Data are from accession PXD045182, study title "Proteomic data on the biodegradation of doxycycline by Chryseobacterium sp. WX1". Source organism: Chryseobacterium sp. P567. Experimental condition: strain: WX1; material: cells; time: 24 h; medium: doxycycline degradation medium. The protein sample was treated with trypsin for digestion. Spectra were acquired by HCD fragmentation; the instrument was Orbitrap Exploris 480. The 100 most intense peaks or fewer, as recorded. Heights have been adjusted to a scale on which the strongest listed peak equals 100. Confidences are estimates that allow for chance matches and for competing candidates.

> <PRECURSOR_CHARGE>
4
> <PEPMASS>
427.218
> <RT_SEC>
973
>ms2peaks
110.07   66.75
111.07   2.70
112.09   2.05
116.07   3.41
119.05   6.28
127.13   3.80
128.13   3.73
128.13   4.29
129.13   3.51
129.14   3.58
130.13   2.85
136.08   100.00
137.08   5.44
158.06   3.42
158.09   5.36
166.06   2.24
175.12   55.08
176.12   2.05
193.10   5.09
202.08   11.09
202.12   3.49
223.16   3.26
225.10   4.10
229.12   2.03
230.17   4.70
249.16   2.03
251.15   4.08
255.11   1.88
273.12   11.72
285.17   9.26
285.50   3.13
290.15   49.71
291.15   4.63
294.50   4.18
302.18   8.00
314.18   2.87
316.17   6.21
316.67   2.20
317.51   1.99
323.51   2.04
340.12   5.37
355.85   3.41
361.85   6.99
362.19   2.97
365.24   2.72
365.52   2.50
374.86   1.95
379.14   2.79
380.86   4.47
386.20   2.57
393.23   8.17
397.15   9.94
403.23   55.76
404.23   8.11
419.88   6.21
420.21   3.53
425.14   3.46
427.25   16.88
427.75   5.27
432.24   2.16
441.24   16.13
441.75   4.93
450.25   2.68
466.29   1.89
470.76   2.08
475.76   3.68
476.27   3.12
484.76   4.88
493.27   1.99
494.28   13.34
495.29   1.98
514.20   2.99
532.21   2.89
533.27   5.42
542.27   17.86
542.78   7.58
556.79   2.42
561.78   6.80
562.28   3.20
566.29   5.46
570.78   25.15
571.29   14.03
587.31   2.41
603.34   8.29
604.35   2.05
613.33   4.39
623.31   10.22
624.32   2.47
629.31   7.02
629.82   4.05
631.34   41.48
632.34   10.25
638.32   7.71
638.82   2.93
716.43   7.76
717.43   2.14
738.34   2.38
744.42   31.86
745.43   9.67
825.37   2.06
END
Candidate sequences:
1. (tmt)-YTHIHSDGYIDR (prob. 0.99)
PTMs: a TMT 6/10/11-plex tag on the N-terminus
Elemental formula: C73[13C]4H113N20[15N]O23
Share of listed intensity explained: 84%
Backbone bonds with an ion: 11 of 11
Measured neutral mass: 1704.843 Da
Fragment matches:
mz,ion
110.07,imm. H
111.07,imm. H+i
112.09,imm. R-NH3
127.13,reporter
128.13,reporter
128.13,reporter
129.13,reporter
129.14,reporter
130.13,reporter
136.08,imm. Y
137.08,imm. Y+i
158.09,y1-NH3
175.12,y1
176.12,y1+i
202.12,y3^2
223.16,int(HI-CO)
225.10,int(HS)
229.12,int(ID)
230.17,tag ion
251.15,int(HI)
273.12,y2-NH3
290.15,y2
291.15,y2+i
294.50,b5^3
316.17,b3^2
316.67,b3^2+i
323.51,b6^3
340.12,int(HSD)
361.85,b7^3
362.19,b7^3+i
365.24,a1
380.86,b8^3
386.20,y3-NH3
393.23,b1
397.15,int(HSDG)
403.23,y3
404.23,y3+i
432.24,b5-H2O^2
441.24,b5^2
441.75,b5^2+i
466.29,a2
475.76,b6-H2O^2
476.27,b2-H2O
484.76,b6^2
494.28,b2
495.29,b2+i
533.27,b7-H2O^2
542.27,b7^2
542.78,b7^2+i
561.78,b8-H2O^2
562.28,b8-H2O^2+i
566.29,y4
570.78,b8^2
571.29,b8^2+i
603.34,a3
604.35,a3+i
613.33,b3-H2O
623.31,y5
624.32,y5+i
631.34,b3
632.34,b3+i
716.43,a4
717.43,a4+i
738.34,y6
744.42,b4
745.43,b4+i
825.37,y7